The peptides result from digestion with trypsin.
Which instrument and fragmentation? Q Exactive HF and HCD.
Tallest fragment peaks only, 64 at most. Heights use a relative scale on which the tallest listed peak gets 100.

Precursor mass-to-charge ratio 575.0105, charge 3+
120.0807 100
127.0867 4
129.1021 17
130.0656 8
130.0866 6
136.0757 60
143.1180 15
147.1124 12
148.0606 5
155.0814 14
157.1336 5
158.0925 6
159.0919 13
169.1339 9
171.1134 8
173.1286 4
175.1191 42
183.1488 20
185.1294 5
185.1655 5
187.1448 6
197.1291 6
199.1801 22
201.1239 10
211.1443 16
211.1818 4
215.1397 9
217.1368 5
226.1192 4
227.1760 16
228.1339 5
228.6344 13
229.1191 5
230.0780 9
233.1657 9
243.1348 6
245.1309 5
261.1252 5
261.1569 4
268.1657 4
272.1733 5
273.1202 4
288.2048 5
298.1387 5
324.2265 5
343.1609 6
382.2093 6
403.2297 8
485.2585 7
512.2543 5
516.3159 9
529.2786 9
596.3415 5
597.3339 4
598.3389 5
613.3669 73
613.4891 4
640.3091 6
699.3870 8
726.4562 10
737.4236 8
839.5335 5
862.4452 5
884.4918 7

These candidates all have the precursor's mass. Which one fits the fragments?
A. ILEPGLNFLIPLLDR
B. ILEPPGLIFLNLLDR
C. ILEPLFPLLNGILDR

Option A.

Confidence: 99%
Matched peaks: imm(F) at 120.0807, int(PG-CO) at 127.0867, int(GL-CO) at 143.1180, int(PG) at 155.0814, y1-NH3 at 158.0925, int(GL) at 171.1134, y1 at 175.1191, int(IP-CO) at 183.1488, a2 at 199.1801, int(LD-CO) at 201.1239, int(IP) at 211.1443, int(LE-CO) at 215.1397, b2 at 227.1760, int(LN) at 228.1339, int(LD) at 229.1191, int(LE) at 243.1348, int(PGL) at 268.1657, y2-NH3 at 273.1202, int(LIP) at 324.2265, int(PGLN) at 382.2093, y3 at 403.2297, y4 at 516.3159, int(PGLNF) at 529.2786, y5-NH3 at 596.3415, y5 at 613.3669, y6 at 726.4562, b7 at 737.4236, y7 at 839.5335, b8 at 884.4918